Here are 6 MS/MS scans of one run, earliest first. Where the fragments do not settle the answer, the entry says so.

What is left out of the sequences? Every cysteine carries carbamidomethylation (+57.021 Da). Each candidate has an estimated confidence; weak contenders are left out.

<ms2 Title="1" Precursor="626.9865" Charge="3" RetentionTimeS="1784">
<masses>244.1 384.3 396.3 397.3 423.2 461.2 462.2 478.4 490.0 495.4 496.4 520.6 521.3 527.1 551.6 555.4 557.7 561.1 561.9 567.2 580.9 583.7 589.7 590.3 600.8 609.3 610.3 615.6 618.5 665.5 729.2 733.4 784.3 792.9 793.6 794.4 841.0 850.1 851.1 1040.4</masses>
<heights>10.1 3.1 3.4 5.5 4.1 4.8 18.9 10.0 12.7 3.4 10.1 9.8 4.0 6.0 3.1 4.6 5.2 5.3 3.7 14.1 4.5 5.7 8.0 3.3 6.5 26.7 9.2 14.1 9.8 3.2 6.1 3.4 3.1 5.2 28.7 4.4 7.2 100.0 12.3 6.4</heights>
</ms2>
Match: IPVKQADSGSSEEKQLY
P(correct): 70%
Observed mass: 1877.938 Da
Annotated peaks:
423.2  y3
520.6  y9^2+
609.3  a6
729.2  b14^2+
792.9  b15^2+
1040.4  y9

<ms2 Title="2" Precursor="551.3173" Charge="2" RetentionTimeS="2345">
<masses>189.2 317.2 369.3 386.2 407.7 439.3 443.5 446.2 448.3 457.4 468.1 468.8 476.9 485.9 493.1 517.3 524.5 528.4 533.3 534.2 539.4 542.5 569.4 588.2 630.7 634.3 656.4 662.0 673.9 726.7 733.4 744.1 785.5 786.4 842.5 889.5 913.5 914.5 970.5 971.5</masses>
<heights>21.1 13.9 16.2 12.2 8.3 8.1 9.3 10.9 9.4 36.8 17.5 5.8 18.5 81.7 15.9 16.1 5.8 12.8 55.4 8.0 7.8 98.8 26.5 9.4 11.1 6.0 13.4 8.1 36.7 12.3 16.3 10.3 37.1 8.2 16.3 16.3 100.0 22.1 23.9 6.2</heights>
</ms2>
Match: LVRVTSEGAGL
P(correct): 99%
Elemental formula: C47H84N14O16; Protein's organism: Homo sapiens; Observed mass: 1100.620 Da
Annotated peaks:
189.2  y2
317.2  y4
369.3  b3
446.2  y5
457.4  b9^2+
485.9  b10^2+ or y10-18^2+
533.3  y6
534.2  y6 iso1
542.5  prec-18^2+
569.4  b5
634.3  y7
656.4  b6
733.4  y8
785.5  b7
786.4  b7 iso1
842.5  b8
889.5  y9
913.5  b9
914.5  b9 iso1
970.5  b10

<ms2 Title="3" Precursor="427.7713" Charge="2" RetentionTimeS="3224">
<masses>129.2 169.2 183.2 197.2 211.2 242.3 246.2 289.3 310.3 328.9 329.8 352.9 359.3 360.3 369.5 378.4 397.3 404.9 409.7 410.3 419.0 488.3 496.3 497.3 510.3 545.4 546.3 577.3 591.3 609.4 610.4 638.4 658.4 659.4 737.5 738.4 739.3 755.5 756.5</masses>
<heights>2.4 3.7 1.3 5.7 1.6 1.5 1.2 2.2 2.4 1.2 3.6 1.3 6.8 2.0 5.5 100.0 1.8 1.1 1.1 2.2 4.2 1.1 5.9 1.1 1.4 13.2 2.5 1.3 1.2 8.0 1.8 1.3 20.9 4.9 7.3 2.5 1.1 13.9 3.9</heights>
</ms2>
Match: VPLGELKV
P(correct): 99%
Elemental formula: C40H71N9O11; Protein's organism: Homo sapiens; Observed mass: 853.528 Da
Annotated peaks:
169.2  a2
197.2  b2
246.2  y2
310.3  b3
329.8  y6^2+
359.3  y3
360.3  y3 iso1
378.4  y7^2+
419.0  prec-18^2+
496.3  b5
497.3  b5 iso1
545.4  y5
546.3  y5 iso1
609.4  b6
610.4  b6 iso1
658.4  y6
659.4  y6 iso1
755.5  y7
756.5  y7 iso1

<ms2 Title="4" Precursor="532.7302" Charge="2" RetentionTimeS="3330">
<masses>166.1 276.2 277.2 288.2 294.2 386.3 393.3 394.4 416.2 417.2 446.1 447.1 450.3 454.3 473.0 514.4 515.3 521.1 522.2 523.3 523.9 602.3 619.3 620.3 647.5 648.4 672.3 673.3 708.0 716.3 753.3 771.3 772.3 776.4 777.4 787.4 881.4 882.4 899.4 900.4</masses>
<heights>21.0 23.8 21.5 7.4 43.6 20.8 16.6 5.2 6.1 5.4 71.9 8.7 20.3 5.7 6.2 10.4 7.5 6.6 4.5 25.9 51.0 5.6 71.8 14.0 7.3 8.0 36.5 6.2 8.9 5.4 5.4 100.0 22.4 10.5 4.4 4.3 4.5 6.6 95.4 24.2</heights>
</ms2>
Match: SQDDPEVQF
P(correct): 99%
Elemental formula: C45H65N11O19; Observed mass: 1063.446 Da
Annotated peaks:
166.1  y1
276.2  y2-18
294.2  y2
393.3  y3
394.4  y3 iso1
446.1  b4
447.1  b4 iso1
523.9  prec-18^2+
602.3  y5-17
619.3  y5
620.3  y5 iso1
672.3  b6
673.3  b6 iso1
716.3  y6-18
753.3  b7-18
771.3  b7
772.3  b7 iso1
881.4  b8-18
882.4  b8-17
899.4  b8
900.4  b8 iso1

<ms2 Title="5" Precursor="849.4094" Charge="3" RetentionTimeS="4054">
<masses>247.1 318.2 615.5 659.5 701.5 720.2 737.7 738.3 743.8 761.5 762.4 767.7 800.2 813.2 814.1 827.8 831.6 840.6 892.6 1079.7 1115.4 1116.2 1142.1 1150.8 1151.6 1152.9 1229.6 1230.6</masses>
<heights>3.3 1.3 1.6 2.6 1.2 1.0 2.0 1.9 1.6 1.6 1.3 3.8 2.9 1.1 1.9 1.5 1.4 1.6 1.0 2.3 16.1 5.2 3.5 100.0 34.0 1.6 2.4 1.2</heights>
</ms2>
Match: VGQGGARMAETCVPVLRCNTAAPM
P(correct): 60%
Observed mass: 2545.206 Da
Annotated peaks:
247.1  y2
659.5  b13^2+
767.7  b22^3+
1079.7  b20^2+
1115.4  b21^2+
1150.8  b22^2+
1229.6  y11
1230.6  y11 iso1

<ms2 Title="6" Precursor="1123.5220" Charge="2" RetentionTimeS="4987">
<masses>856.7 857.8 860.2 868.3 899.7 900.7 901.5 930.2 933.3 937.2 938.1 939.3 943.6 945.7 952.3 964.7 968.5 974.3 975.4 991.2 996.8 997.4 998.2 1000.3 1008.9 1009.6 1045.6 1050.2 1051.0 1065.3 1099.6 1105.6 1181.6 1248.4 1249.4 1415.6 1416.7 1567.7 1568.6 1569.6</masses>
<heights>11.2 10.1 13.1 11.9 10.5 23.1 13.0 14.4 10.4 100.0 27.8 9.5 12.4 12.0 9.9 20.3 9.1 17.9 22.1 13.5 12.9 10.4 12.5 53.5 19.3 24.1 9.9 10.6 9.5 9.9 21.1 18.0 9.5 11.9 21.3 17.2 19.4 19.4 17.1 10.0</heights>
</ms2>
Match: CELAQDKEAADAIDAEGASAPL at M+1
P(correct): 90%
Elemental formula: C92H149N25O38S; Protein's organism: Homo sapiens; Observed mass: 2245.029 Da (M+1 peak)
Annotated peaks:
943.6  y10
974.3  b8
1045.6  b9
1415.6  b13

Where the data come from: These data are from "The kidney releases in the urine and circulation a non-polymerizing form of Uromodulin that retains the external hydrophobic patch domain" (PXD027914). organism=Homo sapiens. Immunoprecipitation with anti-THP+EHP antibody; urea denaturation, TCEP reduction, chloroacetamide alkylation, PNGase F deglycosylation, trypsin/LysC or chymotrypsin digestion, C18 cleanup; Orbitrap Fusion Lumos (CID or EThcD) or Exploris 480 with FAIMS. Recorded for this sample: method: Orbitrap Fusion Lumos, chymotrypsin digest, CID. Enzyme: chymotrypsin. Fragmentation | CID. Fragments were measured at unit resolution, so match them within 0.5 m/z.